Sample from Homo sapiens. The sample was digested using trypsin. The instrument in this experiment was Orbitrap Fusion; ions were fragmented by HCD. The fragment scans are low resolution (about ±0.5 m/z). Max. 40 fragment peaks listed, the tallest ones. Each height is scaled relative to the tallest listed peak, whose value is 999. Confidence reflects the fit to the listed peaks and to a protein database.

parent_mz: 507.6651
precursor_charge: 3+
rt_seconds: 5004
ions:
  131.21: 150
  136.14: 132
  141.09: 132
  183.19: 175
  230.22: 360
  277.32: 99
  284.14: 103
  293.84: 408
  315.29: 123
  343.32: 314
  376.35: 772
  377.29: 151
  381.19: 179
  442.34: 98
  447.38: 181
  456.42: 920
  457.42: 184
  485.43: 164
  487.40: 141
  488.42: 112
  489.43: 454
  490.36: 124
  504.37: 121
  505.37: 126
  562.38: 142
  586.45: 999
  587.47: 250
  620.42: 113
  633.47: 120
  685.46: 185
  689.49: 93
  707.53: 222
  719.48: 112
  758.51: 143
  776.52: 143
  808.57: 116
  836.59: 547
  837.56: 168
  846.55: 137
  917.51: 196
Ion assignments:
m/z 376.35: y1 +K(+229.16)
m/z 489.43: y2 +L
m/z 586.45: y3 +P
m/z 293.84: y3++
m/z 685.46: y4 +V
m/z 343.32: b1 +(+229.16)-I
m/z 456.42: b2 +L
m/z 707.53: b5 +PPG
m/z 836.59: b6 +E
m/z 689.49: b5-H2O
m/z 315.29: a1
m/z 377.29: y1 isotope
m/z 457.42: b2 isotope
m/z 490.36: y2 isotope
m/z 587.47: y3 isotope
m/z 837.56: b6 isotope
Proposed sequence: (+229.16)-ILPPGEVPLK(+229.16) (99%)
Elemental formula: C67[13C]8H127N13[15N]2O17; Precursor error: -0.6 ppm; Share of listed intensity explained: 63%; Bonds covered: 7 of 9; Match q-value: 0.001; From protein: von Willebrand factor A domain-containing protein 8 (VWA8, A3KMH1); Position in protein: 1428-1437; Protein's organism: Homo sapiens; Neutral mass: 1519.973 Da; Residues the ladder does not order: P3-G5